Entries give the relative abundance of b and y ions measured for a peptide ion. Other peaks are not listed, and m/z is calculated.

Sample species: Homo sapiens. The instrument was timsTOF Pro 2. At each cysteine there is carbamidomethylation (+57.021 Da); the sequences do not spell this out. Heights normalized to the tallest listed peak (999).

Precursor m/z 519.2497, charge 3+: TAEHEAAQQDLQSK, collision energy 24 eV
[
[423.719,962] "y7^2"
[568.236,760] "b5"
[590.314,999] "y5"
[639.273,669] "b6"
[710.310,806] "b7"
[718.373,788] "y6"
[838.369,715] "b8"
]

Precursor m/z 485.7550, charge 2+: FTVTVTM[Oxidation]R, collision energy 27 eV
[
[322.154,606] "y2"
[348.192,387] "b3"
[423.202,372] "y3"
[522.270,652] "y4"
[623.318,999] "y5"
[722.387,724] "y6"
[823.434,316] "y7"
]

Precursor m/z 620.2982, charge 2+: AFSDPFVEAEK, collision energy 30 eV
[
[276.155,901] "y2"
[421.172,999] "b4"
[476.235,678] "y4"
[575.304,606] "y5"
[722.372,606] "y6"
[819.425,660] "y7"
[934.452,928] "y8"
[1021.484,990] "y9"
[1168.552,464] "y10"
]